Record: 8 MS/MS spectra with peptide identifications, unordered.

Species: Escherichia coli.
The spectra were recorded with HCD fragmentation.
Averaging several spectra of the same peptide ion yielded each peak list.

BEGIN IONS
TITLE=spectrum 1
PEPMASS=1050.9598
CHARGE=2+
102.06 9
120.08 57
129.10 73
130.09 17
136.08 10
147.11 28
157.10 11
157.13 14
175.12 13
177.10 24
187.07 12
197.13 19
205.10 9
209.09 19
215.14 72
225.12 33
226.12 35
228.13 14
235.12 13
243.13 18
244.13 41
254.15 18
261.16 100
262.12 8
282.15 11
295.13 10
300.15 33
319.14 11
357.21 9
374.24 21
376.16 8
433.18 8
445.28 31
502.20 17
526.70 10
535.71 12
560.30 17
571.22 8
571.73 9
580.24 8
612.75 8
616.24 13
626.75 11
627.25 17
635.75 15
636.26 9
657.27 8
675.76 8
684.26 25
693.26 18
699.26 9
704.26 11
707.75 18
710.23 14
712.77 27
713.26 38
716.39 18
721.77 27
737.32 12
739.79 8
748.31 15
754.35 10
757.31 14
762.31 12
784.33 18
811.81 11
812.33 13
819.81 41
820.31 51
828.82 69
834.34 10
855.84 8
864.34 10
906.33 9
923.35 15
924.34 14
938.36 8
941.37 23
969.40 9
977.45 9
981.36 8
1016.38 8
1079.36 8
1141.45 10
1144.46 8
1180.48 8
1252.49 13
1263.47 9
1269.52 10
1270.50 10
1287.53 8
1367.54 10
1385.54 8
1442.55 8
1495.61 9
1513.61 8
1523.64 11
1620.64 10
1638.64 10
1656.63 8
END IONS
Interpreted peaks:
ion	m/z
y(1) +K	147.11
y(2) +N	261.16
y(3) +L	374.24
y(4) +A	445.28
y(5) +D	560.30
y(7) +GV	716.39
b(6)	713.26
b(7) +V	812.33
b(8) +E	941.37
b(10) +EA	1141.45
b(11) +E	1270.50
b(12) +D	1385.54
b(13) +G	1442.55
b(15) +VD	1656.63
y(1)-H2O	129.10
y(1)-NH3	130.09
y(2)-NH3	244.13
y(3)-NH3	357.21
b(8)-H2O	923.35
b(8)-NH3	924.34
b(11)-H2O	1252.49
b(12)-H2O	1367.54
b(15)-H2O	1638.64
a(7)	784.33
int DAL	300.15
int GFN	319.14
int FNN	376.16
int GFNN	433.18
Imm-E	102.06
Imm-F	120.08
Best match: ELGFNNVEEAEDGVDALNK, carrying a potassium ion in place of a proton (+37.956 Da) at an undetermined site, 0.98

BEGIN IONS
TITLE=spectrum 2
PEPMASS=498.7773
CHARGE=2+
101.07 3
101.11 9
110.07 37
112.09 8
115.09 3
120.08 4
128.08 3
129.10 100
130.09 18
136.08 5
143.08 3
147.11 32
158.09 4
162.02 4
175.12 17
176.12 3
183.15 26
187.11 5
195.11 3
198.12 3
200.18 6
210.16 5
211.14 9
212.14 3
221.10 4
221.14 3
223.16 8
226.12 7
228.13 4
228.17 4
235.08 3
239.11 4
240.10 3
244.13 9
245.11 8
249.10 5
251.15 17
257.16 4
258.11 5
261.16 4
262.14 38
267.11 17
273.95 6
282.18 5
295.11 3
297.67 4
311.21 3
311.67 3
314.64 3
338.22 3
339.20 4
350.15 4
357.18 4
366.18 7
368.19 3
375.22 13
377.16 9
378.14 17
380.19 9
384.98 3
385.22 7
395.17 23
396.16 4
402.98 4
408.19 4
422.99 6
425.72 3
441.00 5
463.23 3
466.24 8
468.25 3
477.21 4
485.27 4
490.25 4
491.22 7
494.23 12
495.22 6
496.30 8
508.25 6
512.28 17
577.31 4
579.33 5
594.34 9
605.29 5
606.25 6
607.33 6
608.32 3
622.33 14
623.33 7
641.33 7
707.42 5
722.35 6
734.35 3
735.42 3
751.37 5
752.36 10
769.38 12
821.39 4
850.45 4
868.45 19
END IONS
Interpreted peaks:
ion	m/z
y(1) +K	147.11
y(2) +S[Formyl]	262.14
y(3) +L	375.22
y(4) +H	512.28
y(5) +E	641.33
y(6) +Q	769.38
y(7) +V	868.45
b(2) +KV	228.17
b(4) +QE	485.27
b(5) +H	622.33
b(5)^2+	311.67
b(6) +L	735.42
b(7) +S[Formyl]	850.45
b(7)^2+	425.72
y(1)-H2O	129.10
y(1)-NH3	130.09
y(2)-H2O	244.13
y(2)-NH3	245.11
y(6)-H2O	751.37
y(6)-NH3	752.36
b(2)-H2O	210.16
b(2)-NH3	211.14
b(3)-H2O	338.22
b(3)-NH3	339.20
b(4)-NH3	468.25
a(1)	101.11
a(2)	200.18
a(5)	594.34
a(6)	707.42
int VQE	357.18
int HLS[Formyl]	366.18
int QEH-H2O	377.16
int EHL	380.19
int QEH	395.17
int VQEH	494.23
int EHLS[Formyl]	495.22
int QEHL	508.25
Imm-Q	101.07
Imm-H	110.07
b(5) isotope	623.33
Best match: KVQEHLS[Formyl]K, 0.99
PTMs: formylation on S7 | Bond coverage: 7 of 7

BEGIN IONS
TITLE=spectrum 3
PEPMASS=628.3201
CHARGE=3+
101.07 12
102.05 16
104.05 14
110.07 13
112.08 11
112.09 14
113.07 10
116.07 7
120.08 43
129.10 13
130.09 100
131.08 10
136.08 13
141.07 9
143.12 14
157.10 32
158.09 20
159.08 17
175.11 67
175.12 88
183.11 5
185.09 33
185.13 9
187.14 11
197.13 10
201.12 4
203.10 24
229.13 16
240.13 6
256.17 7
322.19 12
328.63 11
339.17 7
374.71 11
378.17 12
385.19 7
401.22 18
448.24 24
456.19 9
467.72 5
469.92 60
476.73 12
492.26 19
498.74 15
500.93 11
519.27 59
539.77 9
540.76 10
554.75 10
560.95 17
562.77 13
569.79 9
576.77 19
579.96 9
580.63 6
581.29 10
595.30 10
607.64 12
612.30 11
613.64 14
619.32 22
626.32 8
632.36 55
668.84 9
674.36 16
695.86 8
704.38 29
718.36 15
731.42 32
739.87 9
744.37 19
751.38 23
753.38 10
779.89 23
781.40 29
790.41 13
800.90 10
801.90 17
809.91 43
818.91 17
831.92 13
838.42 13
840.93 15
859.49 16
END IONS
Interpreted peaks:
ion	m/z
y(1) +R	175.12
y(4) +AMA	448.24
y(5) +A	519.27
y(6) +L	632.36
y(7) +V	731.42
y(8) +Q	859.49
y(16)^2+	790.41
y(17)^2+ +T	840.93
y(17)^3+	560.95
b(2) +TT	203.10
y(1)-NH3	158.09
y(2)-NH3	229.13
y(15)-NH3^2+	753.38
y(16)-H2O^2+	781.40
y(17)-H2O^2+	831.92
b(2)-H2O	185.09
a(2)	175.11
int LAA	256.17
Imm-Q	101.07
Imm-M	104.05
Imm-R-NH3	112.09
Best match: TTTGDGIVAGLQVLAAMAR + a potassium ion in place of a proton (+37.956 Da) (site open), 0.90

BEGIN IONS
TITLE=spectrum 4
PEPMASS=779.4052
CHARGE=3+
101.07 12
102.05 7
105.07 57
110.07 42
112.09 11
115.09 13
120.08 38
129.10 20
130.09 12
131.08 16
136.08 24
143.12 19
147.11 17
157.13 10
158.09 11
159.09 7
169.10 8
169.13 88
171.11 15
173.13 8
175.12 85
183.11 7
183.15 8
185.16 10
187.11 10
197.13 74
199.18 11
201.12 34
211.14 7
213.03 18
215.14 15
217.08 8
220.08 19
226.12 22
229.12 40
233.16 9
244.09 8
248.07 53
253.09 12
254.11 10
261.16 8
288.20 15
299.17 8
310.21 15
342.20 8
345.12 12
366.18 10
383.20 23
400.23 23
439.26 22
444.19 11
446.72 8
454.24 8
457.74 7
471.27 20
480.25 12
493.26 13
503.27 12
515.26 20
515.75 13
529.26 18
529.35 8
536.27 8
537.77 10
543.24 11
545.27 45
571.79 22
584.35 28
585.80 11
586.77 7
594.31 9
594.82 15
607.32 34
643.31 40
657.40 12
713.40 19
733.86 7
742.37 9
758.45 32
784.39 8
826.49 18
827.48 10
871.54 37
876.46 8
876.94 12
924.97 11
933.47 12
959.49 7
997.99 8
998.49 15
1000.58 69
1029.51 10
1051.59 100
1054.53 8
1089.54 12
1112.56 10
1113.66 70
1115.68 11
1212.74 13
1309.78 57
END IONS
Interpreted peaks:
ion	m/z
y(1) +R	175.12
y(3) +PQ	400.23
y(4) +A	471.27
y(5) +L	584.35
y(6) +E	713.40
y(7) +L	826.49
y(9) +PQ	1051.59
y(13)^2+	784.39
y(15)^2+ +AI	876.46
y(17)^2+ +EN	997.99
y(18)^2+ +L	1054.53
b(2) +LD	229.12
b(3) +L	342.20
b(11)^2+	643.31
b(15)^2+	876.94
b(16)^2+ +L	933.47
y(1)-NH3	158.09
y(3)-NH3	383.20
y(4)-NH3	454.24
b(16)-NH3^2+	924.97
a(2)	201.12
int NAI	299.17
Imm-Q	101.07
Imm-E	102.05
Imm-H	110.07
Imm-R-NH3	112.09
y(7) isotope	827.48
y(17)^2+ isotope	998.49
Best match: LDLENAILIHDPQLELAPQR + a potassium ion in place of a proton (+37.956 Da) (site open), 0.99

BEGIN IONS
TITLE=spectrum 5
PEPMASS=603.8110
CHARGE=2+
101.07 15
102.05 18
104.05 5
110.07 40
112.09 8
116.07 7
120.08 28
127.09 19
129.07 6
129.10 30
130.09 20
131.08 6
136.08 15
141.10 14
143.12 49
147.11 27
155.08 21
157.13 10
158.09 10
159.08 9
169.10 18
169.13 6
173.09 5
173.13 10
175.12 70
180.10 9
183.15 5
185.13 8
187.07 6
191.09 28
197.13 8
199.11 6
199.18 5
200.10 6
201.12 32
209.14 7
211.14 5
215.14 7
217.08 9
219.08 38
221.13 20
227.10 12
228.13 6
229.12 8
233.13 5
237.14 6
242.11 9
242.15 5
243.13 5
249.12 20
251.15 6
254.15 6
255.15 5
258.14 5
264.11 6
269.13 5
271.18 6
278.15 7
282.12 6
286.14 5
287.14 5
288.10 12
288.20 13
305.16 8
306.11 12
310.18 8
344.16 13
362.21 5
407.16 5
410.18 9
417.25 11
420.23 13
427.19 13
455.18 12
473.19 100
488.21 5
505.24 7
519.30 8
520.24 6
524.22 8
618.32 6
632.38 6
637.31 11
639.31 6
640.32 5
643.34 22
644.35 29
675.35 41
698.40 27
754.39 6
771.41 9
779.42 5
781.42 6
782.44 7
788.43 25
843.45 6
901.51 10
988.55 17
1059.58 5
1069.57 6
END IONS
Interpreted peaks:
ion	m/z
y(1) +R	175.12
y(4) +NTD	505.24
y(5) +I	618.32
y(6) +G	675.35
y(7) +L	788.43
y(8) +L	901.51
y(9) +S	988.55
y(10) +A	1059.58
b(2) +M[Oxidation]A	219.08
b(3) +S	306.11
y(1)-NH3	158.09
y(4)-NH3	488.21
y(7)-NH3	771.41
b(2)-CH4SO	155.08
b(3)-CH4SO	242.11
b(3)-H2O	288.10
a(2)	191.09
Imm-M	104.05
Imm-R-NH3	112.09
Best match: M[Oxidation]ASLLGINTDR, 0.99
PTMs: oxidation on M1 | Bond coverage: 8 of 10

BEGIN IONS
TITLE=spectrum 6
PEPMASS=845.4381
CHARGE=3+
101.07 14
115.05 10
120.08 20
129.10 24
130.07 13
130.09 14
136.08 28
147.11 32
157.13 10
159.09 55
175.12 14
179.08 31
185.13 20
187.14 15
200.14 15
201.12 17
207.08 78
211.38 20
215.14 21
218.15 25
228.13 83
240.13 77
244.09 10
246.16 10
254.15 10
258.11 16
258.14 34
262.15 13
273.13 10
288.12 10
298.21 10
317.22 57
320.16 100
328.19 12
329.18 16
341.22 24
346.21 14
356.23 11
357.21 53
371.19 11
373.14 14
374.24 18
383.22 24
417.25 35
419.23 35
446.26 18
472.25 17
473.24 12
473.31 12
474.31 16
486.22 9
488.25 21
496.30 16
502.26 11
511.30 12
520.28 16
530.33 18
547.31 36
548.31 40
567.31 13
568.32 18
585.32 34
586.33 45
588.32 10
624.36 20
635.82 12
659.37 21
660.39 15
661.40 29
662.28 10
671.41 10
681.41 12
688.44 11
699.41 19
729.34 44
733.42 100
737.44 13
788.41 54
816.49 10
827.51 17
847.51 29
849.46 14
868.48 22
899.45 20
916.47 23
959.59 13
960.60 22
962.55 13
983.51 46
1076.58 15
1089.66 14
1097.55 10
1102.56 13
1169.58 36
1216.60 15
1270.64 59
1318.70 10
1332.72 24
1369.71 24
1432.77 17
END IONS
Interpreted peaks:
ion	m/z
y(1) +K	147.11
y(2) +A	218.15
y(3) +Q	346.21
y(4) +A	417.25
y(5) +L	530.33
y(6) +E	659.37
y(7) +E	788.41
y(8) +Q	916.47
y(9) +W	1102.56
y(10) +N	1216.60
y(19)^2+	1097.55
b(1) +[Carbamyl]-A	115.05
b(2) +L	228.13
b(3) +L	341.22
b(8)	849.46
b(9) +L	962.55
b(10) +N	1076.58
b(12) +LE	1318.70
y(1)-H2O	129.10
y(1)-NH3	130.09
y(2)-NH3	201.12
y(3)-H2O	328.19
y(3)-NH3	329.18
y(8)-NH3	899.45
b(11)-H2O^2+	586.33
a(2)	200.14
Imm-Q	101.07
Imm-W	159.09
y(6) isotope	660.39
Best match: [Carbamyl]-ALLTNVHGLNLENWQEELAQAK, 0.99
PTMs: carbamylation on the N-terminus | Bond coverage: 16 of 21

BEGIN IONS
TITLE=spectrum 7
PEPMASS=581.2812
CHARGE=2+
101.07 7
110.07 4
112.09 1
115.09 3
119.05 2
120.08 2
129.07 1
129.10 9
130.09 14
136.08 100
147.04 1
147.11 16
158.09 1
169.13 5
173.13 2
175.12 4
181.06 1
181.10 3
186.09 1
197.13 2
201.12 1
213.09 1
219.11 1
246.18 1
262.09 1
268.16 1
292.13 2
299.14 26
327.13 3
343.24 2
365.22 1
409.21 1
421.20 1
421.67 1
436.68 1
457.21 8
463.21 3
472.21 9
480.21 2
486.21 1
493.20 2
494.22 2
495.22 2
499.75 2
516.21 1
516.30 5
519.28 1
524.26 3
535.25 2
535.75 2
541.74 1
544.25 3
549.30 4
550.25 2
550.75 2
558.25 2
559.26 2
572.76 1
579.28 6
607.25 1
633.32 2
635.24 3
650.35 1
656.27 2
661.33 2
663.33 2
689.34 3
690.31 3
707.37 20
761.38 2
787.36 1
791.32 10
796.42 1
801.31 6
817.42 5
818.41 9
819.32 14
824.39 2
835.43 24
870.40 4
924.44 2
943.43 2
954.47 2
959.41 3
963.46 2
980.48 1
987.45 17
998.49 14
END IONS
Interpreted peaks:
ion	m/z
y(2) +VK-[Cation:Na]	268.16
y(3) +P	365.22
y(5) +PS	549.30
y(6) +T	650.35
y(7) +G	707.37
y(8) +Q	835.43
y(9) +Y	998.49
y(9)^2+	499.75
b(2) +YY	327.13
y(6)-NH3	633.32
y(8)-H2O	817.42
y(8)-NH3	818.41
y(8)-H2O^2+	409.21
y(9)-H2O	980.48
a(2)	299.14
p-NH3^2+	572.76
int QG-CO	158.09
int PV-CO	169.13
int QG	186.09
int PV	197.13
int YQ	292.13
Imm-Q	101.07
Imm-Y	136.08
Best match: YYQGTPSPVK plus a sodium ion in place of a proton (+21.982 Da), site not determined, 0.99

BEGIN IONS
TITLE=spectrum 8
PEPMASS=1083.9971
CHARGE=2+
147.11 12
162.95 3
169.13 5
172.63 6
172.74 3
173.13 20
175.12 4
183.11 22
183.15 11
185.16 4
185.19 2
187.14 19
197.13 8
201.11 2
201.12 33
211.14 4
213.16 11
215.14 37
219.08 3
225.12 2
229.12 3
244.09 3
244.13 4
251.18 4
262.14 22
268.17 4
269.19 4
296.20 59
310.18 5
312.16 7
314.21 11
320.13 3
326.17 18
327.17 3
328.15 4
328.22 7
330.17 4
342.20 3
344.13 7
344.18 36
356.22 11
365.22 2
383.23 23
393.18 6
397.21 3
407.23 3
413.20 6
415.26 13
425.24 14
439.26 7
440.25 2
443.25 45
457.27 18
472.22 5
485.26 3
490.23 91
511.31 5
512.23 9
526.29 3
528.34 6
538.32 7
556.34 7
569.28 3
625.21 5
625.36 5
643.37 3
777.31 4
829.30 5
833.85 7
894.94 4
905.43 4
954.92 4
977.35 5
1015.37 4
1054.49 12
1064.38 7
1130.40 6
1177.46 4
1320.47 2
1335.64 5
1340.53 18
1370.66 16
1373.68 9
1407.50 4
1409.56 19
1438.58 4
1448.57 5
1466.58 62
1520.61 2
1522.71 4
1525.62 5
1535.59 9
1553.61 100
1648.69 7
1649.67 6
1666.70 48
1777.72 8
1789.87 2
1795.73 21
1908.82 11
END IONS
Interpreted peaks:
ion	m/z
y(1) +K	147.11
y(2) +D	262.14
y(3) +M	393.18
y(4) +P	490.23
b(2) +VT	201.12
b(3) +L	314.21
b(4) +E	443.25
b(5) +L	556.34
b(6) +S	643.37
b(13)	1370.66
y(2)-H2O	244.13
y(4)-H2O	472.22
b(2)-H2O	183.11
b(3)-H2O	296.20
b(4)-H2O	425.24
b(5)-H2O	538.32
b(6)-H2O	625.36
a(2)	173.13
a(4)	415.26
a(5)	528.34
int ELS-H2O	312.16
int PID	326.17
int ELS	330.17
int PMD	344.13
int TLE	344.18
int LEL	356.22
int PIDA	397.21
int TLEL	457.27
int PID isotope	327.17
Best match: VTLELSGC[Carbamidomethyl]PIDANGFCPMDK, 0.99
PTMs: carbamidomethylation on C8 | Bond coverage: 10 of 19